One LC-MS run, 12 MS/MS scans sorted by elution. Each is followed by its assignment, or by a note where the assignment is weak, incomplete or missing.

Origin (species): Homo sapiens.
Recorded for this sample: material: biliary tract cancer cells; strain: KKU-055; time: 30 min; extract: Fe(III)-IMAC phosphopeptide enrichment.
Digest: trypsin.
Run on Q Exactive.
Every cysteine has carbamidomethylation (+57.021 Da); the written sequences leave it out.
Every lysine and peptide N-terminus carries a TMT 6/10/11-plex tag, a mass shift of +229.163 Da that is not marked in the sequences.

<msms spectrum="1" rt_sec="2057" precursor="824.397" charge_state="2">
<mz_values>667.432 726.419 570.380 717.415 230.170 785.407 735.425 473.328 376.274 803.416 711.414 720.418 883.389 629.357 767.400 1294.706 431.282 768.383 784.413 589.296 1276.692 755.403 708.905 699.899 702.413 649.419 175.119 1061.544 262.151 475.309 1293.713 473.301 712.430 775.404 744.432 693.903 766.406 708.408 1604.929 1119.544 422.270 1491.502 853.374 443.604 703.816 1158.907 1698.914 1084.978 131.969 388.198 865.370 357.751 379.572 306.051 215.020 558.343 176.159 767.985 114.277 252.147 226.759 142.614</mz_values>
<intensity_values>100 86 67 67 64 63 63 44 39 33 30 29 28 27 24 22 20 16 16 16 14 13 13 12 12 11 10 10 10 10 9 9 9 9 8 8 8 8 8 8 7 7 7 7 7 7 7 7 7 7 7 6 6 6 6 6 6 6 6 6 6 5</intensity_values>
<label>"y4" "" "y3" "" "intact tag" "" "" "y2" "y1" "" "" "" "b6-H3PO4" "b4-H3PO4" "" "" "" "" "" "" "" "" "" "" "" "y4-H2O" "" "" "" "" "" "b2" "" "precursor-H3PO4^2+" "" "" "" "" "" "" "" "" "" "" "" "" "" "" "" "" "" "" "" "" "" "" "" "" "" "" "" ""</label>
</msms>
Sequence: SRSS[+79.9663]SS[+79.9663]PPPK, probability 0.35; or SRSSS[+79.9663]S[+79.9663]PPPK, probability 0.25; or SRS[+79.9663]SSS[+79.9663]PPPK, probability 0.25; or none of these, probability 0.15
Localization is not certain.
Protein match: Serine/arginine repetitive matrix protein 2 (SRRM2, Q9UQ35)
Taxon: Homo sapiens

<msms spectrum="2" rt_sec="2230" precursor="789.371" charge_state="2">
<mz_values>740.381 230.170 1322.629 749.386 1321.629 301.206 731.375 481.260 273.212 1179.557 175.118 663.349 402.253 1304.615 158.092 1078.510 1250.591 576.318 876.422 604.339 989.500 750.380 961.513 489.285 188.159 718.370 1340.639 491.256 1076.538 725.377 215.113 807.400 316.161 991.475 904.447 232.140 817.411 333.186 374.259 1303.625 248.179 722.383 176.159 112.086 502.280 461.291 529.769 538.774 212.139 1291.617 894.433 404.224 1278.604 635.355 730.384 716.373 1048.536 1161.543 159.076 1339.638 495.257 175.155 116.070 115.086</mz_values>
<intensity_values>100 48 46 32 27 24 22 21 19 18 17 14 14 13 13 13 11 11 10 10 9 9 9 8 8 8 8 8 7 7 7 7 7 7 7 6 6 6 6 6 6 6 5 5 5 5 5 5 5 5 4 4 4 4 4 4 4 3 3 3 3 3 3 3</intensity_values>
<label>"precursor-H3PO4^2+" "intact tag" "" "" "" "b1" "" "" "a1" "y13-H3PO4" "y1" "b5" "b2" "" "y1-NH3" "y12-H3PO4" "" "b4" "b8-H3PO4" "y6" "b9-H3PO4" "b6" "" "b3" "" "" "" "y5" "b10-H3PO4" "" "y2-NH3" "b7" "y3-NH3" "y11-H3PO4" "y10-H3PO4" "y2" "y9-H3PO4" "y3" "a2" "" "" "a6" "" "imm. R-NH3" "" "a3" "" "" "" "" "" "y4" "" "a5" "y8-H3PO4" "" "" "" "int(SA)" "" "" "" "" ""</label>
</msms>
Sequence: ATSSSSGS[+79.9663]LSATGR, probability 0.98
Protein match: Lamin-B2 (LMNB2, Q03252)
Taxon: Homo sapiens

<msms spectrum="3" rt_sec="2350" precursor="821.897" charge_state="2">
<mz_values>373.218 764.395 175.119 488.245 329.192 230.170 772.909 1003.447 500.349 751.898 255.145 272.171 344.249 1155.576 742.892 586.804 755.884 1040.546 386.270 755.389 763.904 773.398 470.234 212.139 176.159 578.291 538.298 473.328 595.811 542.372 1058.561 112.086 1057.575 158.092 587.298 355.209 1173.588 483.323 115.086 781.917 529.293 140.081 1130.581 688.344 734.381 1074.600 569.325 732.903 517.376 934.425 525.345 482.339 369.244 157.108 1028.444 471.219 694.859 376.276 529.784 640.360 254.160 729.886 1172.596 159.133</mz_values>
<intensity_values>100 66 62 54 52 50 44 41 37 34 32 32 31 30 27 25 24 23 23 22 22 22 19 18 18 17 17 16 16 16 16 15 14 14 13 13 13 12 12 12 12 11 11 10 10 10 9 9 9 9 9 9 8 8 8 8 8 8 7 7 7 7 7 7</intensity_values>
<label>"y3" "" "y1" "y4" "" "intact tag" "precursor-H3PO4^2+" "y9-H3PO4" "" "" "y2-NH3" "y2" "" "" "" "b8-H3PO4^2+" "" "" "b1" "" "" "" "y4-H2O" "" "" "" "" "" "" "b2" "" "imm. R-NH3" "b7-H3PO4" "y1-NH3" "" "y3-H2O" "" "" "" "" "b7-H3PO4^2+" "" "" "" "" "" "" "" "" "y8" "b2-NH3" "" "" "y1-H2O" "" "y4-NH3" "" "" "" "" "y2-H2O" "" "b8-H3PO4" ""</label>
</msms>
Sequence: RRS[+79.9663]MSIDDTPR, probability 0.90; or RRSMS[+79.9663]IDDTPR, probability 0.05
Localization is not certain.
Protein match: Dedicator of cytokinesis protein 7 (DOCK7, Q96N67)
Taxon: Homo sapiens

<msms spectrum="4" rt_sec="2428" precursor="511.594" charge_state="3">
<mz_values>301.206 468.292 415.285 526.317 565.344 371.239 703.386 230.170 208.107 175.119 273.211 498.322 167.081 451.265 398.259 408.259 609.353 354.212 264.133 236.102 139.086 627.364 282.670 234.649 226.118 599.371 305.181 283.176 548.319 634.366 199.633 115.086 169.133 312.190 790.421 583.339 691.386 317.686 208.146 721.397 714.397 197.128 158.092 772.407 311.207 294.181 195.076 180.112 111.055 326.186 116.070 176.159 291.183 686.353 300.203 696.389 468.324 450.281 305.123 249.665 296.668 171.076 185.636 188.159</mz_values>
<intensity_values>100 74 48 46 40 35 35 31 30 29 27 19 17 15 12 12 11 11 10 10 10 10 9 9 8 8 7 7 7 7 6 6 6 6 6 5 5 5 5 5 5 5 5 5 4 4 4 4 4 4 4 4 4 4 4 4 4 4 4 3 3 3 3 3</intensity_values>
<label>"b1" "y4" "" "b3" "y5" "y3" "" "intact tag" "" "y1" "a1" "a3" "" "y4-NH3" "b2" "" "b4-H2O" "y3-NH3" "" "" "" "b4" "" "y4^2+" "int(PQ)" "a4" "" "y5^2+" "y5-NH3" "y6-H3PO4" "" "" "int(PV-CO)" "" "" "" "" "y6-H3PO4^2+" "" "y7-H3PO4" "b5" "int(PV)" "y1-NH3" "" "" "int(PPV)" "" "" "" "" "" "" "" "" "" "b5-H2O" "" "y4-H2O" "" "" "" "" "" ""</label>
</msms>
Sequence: APQTSSS[+79.9663]PPPVR, probability 0.98
Protein match: Serine/arginine repetitive matrix protein 1 (SRRM1, Q8IYB3)
Taxon: Homo sapiens

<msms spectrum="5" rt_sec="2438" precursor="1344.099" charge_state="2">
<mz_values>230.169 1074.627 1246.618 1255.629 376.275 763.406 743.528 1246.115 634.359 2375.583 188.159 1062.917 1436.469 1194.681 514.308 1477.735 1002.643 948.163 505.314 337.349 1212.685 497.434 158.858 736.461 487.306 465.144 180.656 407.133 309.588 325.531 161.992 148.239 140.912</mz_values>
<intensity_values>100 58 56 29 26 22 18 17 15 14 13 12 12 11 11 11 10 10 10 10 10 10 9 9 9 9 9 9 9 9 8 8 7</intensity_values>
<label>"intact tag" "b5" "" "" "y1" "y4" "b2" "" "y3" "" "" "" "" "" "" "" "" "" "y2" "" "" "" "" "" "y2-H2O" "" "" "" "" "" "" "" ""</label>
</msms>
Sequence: KRSEDES[+79.9663]ET[+79.9663]EDEEEK, probability 0.90
Protein match: DNA replication licensing factor MCM3 (MCM3, P25205)
Taxon: Homo sapiens

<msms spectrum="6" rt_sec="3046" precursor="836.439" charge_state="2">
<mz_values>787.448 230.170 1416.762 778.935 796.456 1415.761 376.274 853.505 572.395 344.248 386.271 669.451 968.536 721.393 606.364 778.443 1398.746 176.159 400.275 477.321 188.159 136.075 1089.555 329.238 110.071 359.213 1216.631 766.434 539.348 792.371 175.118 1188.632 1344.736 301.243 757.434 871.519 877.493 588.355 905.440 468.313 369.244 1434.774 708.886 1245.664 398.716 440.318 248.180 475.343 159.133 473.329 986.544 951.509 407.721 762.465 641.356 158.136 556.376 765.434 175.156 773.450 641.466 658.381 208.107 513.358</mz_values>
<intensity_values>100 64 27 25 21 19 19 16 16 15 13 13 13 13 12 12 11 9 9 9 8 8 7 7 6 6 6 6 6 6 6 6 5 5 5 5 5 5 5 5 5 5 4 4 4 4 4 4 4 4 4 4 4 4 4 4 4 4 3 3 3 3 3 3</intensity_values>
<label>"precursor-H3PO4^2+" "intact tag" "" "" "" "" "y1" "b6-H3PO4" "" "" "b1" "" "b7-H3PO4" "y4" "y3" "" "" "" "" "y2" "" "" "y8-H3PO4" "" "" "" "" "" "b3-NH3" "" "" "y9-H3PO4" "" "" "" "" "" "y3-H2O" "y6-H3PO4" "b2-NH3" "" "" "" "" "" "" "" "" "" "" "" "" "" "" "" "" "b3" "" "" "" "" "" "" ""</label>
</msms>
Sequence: RVALS[+79.9663]DDETK, probability 0.99
Protein match: DNA polymerase delta subunit 3 (POLD3, Q15054)
Taxon: Homo sapiens

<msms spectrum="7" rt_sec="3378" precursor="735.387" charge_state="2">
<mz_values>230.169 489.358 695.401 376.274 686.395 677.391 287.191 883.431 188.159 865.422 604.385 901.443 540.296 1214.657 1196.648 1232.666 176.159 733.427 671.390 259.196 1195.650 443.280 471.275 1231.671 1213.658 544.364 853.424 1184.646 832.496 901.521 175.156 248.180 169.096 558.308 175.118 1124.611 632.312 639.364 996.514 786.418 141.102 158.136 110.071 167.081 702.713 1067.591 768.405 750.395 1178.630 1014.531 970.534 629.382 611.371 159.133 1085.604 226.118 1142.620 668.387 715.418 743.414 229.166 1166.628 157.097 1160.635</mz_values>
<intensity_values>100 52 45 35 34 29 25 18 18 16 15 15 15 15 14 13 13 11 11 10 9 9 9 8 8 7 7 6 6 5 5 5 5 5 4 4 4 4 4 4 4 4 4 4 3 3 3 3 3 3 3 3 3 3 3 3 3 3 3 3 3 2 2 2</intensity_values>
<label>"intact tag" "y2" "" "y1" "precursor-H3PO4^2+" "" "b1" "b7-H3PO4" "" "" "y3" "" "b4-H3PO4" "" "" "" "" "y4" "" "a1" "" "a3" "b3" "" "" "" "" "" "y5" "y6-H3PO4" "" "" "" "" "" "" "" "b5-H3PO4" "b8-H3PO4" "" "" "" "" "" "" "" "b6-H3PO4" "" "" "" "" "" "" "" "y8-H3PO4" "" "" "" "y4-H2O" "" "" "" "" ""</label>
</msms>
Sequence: GPSS[+79.9663]VEDIK, probability 0.99
Protein match: Nucleophosmin (NPM1, P06748)
Taxon: Homo sapiens

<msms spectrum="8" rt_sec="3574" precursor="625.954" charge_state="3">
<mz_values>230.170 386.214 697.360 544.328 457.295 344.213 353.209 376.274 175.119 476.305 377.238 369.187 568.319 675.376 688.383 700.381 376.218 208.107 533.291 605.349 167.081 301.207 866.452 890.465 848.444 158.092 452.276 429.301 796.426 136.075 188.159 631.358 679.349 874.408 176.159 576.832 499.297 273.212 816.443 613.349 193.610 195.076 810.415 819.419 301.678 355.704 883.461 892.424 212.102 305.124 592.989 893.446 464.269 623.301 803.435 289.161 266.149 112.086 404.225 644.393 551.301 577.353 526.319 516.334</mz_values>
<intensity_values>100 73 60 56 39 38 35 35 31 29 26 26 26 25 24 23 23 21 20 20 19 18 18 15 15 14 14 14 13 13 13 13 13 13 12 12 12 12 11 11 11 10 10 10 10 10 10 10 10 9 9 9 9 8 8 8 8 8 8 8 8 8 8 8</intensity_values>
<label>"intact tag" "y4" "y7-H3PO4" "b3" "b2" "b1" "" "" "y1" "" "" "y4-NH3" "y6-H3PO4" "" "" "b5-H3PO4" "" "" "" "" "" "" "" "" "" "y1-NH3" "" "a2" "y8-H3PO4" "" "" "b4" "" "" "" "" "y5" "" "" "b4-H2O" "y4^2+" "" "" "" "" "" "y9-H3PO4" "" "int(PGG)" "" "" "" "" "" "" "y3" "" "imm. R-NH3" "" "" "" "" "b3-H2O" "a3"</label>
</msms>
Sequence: NISSS[+79.9663]PSVES[+79.9663]LPGGR, probability 0.98
Protein match: TBC1 domain family member 5 (TBC1D5, Q92609)
Taxon: Homo sapiens

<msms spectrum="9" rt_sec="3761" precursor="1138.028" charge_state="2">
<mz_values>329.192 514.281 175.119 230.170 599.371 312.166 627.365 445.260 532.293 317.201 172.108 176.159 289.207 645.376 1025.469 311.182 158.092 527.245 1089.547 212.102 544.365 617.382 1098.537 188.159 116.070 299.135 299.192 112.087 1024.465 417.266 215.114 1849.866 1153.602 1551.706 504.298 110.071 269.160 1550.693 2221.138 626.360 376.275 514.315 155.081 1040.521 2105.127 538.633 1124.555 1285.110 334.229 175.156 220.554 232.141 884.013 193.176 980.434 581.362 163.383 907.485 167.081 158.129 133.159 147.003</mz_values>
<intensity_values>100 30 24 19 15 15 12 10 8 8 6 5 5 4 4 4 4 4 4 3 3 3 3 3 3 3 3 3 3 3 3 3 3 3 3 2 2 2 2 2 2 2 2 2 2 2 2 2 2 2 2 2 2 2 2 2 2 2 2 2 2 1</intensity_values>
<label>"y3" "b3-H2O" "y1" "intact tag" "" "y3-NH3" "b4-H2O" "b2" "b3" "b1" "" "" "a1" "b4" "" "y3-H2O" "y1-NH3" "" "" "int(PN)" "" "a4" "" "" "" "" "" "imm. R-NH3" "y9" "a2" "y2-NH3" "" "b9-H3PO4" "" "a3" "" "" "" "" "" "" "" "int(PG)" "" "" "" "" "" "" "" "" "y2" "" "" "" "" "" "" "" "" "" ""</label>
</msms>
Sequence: SQSLPNS[+79.9663]LDYTQTSDPGR, probability 0.85; or none of these, probability 0.15
Protein match: Regulator of microtubule dynamics protein 3 (RMDN3, Q96TC7)
Taxon: Homo sapiens

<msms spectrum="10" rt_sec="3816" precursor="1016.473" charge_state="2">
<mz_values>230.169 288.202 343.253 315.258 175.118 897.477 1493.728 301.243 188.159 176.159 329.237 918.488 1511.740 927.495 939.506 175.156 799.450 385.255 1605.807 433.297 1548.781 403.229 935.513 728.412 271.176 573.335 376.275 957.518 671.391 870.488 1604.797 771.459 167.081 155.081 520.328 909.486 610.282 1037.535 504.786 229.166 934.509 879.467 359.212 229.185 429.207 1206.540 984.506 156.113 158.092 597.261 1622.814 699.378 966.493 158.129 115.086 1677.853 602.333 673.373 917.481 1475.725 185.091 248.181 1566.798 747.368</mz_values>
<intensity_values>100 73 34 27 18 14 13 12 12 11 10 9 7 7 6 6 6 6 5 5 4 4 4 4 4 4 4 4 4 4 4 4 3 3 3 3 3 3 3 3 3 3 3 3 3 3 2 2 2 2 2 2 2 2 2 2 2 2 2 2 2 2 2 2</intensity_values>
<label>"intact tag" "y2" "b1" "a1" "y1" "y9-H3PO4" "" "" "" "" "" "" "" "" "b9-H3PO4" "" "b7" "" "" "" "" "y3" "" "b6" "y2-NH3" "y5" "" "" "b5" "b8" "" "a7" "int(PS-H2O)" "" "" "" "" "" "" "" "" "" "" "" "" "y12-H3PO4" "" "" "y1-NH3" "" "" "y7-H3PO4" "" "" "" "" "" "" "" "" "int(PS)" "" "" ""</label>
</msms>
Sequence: LPSGSGAAS[+79.9663]PTGS[+79.9663]AVDIR, probability 0.80; or LPSGSGAAS[+79.9663]PT[+79.9663]GSAVDIR, probability 0.15
Localization is not certain.
Protein match: Neuroblast differentiation-associated protein AHNAK (AHNAK, Q09666)
Taxon: Homo sapiens

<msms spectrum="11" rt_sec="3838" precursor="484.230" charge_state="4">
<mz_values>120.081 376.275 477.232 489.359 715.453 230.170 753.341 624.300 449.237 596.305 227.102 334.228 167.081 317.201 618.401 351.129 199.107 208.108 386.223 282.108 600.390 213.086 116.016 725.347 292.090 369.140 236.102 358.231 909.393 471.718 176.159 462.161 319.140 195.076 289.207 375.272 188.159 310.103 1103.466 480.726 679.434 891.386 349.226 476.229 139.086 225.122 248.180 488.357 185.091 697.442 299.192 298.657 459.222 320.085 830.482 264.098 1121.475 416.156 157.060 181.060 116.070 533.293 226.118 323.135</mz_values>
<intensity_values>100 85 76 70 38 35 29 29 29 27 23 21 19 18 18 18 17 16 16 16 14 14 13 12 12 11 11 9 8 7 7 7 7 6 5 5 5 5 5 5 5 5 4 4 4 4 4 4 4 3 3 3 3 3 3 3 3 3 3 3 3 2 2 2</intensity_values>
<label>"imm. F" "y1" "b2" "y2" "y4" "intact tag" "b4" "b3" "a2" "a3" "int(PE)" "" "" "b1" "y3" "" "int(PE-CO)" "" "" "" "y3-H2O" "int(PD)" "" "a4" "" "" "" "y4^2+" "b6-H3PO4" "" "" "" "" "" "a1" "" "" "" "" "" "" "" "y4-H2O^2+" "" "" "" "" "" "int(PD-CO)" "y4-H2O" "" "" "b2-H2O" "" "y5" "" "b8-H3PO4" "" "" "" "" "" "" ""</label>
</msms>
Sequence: SCFESS[+79.9663]PDPELK, probability 0.75; or SCFES[+79.9663]SPDPELK, probability 0.25
Localization is not certain.
Protein match: Serine/arginine repetitive matrix protein 2 (SRRM2, Q9UQ35)
Taxon: Homo sapiens

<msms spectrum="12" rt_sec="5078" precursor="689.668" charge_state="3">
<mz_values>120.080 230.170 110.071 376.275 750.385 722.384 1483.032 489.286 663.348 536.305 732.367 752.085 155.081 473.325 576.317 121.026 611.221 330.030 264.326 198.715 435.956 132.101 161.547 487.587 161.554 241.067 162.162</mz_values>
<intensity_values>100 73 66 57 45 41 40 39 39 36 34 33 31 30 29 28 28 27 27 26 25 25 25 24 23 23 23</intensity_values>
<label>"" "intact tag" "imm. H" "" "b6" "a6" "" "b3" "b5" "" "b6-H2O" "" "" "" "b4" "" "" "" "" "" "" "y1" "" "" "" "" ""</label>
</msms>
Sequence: SATSSSPGS[+79.9663]PLHSLETSL, probability 0.60; or SATSSSPGSPLHS[+79.9663]LETSL, probability 0.10; or SATSSSPGSPLHSLET[+79.9663]SL, probability 0.05; or none of these, probability 0.25
Localization is not certain.